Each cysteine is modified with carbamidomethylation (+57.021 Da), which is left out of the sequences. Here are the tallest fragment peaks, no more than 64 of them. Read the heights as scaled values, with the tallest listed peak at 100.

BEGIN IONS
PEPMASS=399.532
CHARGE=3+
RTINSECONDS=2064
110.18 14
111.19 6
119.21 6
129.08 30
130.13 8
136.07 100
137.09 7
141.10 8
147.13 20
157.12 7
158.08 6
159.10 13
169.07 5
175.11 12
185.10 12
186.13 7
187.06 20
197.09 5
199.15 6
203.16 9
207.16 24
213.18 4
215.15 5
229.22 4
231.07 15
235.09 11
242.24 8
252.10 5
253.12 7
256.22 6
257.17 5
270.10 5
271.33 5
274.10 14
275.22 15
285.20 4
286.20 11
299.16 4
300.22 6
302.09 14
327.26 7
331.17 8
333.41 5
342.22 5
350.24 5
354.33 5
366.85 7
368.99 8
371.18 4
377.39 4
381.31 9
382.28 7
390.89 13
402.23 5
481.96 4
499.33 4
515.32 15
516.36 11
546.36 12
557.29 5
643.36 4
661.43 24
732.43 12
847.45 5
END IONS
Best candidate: YADDAN[Deamidated]GTIKK
Probability: 98%
Modifications: deamidation on N6 | Formula: C51H81N13O20 | Matched intensity: 45% | Bonds covered: 7 of 10 | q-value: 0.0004 | Order not shown by the fragments: Y1-A2, G7-I9
Peak identities: {"y1": 147.13, "y2": 275.22, "y5": 546.36, "y5 2+": 274.10, "y6": 661.43, "y6 2+": 331.17, "y7": 732.43, "y7 2+": 366.85, "y8": 847.45, "y9 2+": 481.96, "b2": 235.09, "b3": 350.24, "y1-H2O": 129.08, "y6-H2O": 643.36, "a2": 207.16, "immonium Y": 136.07}

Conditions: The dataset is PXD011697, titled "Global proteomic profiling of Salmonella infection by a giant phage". The origin of the sample is Salmonella phage SPN3US. The sample: material: cells; medium: M9CA medium with glucose. The enzyme used for digestion was trypsin. Data acquired on Orbitrap Fusion Lumos. Fragments were measured at unit resolution, so match them within 0.5 m/z.